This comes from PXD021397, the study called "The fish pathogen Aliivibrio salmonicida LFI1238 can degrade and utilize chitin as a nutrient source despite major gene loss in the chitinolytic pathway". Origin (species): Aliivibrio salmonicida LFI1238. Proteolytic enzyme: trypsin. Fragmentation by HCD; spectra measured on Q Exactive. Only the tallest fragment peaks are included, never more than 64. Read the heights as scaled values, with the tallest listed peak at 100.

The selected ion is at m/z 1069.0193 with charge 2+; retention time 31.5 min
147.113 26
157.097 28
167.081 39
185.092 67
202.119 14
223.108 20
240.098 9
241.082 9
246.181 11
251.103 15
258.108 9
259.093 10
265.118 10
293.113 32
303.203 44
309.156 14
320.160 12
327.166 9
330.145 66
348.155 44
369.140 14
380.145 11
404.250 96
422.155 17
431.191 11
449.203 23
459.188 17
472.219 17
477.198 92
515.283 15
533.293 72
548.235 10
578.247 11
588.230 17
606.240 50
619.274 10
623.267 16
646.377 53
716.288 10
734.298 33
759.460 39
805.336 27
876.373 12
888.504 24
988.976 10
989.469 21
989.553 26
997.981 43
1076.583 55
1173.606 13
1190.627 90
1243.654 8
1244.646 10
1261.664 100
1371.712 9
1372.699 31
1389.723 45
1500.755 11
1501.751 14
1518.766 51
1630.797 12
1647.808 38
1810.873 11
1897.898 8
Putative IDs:
- AAPSYEEQANSTELLETGVK (0.99)
PTMs: none
Formula: C91H145N23O36
Calculated mass: 2136.0223 Da
Error: +0.8 ppm
Intensity explained: 89%
Backbone bonds with an ion: 18 of 19
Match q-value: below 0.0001
From protein: ATP synthase subunit beta (atpD, B6EHG4)
Protein positions: 113-132
Order not shown by the fragments: none
Marked peaks: [(147.113, "y1"), (157.097, "int. GV"), (167.081, "int. PS-H2O"), (185.092, "int. PS"), (223.108, "int. SY-CO"), (240.098, "int. EQ-H2O"), (241.082, "int. EE-H2O"), (246.181, "y2"), (251.103, "int. SY"), (258.108, "int. EQ"), (259.093, "int. EE"), (265.118, "int. YE-CO"), (293.113, "int. YE"), (303.203, "y3"), (309.156, "b4-H2O"), (327.166, "b4"), (330.145, "int. PSY-H2O"), (348.155, "int. PSY"), (380.145, "int. SYE"), (404.250, "y4"), (422.155, "int. YEE"), (472.219, "b5-H2O"), (477.198, "int. PSYE"), (515.283, "y5-H2O"), (533.293, "y5"), (606.240, "int. PSYEE"), (619.274, "b6"), (646.377, "y6"), (734.298, "int. PSYEEQ"), (759.460, "y7"), (876.373, "b8"), (888.504, "y8"), (988.976, "y18-H2O 2+"), (989.469, "y18-NH3 2+"), (989.553, "y9"), (997.981, "y18 2+"), (1076.583, "y10"), (1173.606, "y11-NH3"), (1190.627, "y11"), (1243.654, "y12-H2O"), (1244.646, "y12-NH3"), (1261.664, "y12"), (1371.712, "y13-H2O"), (1372.699, "y13-NH3"), (1389.723, "y13"), (1500.755, "y14-H2O"), (1501.751, "y14-NH3"), (1518.766, "y14"), (1647.808, "y15"), (1810.873, "y16"), (1897.898, "y17")]